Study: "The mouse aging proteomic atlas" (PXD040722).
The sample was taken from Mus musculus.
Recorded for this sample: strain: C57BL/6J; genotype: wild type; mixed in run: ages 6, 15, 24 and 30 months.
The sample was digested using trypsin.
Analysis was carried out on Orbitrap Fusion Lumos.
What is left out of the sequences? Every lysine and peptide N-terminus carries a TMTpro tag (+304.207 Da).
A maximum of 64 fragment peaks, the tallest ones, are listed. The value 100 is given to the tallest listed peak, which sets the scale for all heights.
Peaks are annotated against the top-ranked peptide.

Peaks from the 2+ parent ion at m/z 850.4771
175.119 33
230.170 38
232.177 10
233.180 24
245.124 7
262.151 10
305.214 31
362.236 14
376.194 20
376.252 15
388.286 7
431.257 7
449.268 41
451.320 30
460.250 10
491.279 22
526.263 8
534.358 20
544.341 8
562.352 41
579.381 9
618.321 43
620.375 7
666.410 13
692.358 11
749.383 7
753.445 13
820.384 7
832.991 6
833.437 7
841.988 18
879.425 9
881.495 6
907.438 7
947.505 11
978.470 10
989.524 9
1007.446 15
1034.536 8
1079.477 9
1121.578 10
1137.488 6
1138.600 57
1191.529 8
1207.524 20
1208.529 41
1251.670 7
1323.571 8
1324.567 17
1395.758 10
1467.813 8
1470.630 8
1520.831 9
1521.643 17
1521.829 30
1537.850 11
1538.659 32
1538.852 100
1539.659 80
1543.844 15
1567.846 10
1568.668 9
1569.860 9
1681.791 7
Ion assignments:
451.320: y1
579.381: y2
666.410: y3
753.445: y4
881.495: y5
1138.600: y8
1251.670: y9
362.236: b1
449.268: b2
562.352: b3
947.505: b7
1034.536: b8
1121.578: b9
431.257: b2-H2O
544.341: b3-H2O
534.358: a3
305.214: intact tag
Call: GSLP[+15.9949]GSQSSQK, medium
Observed mass: 1698.940 Da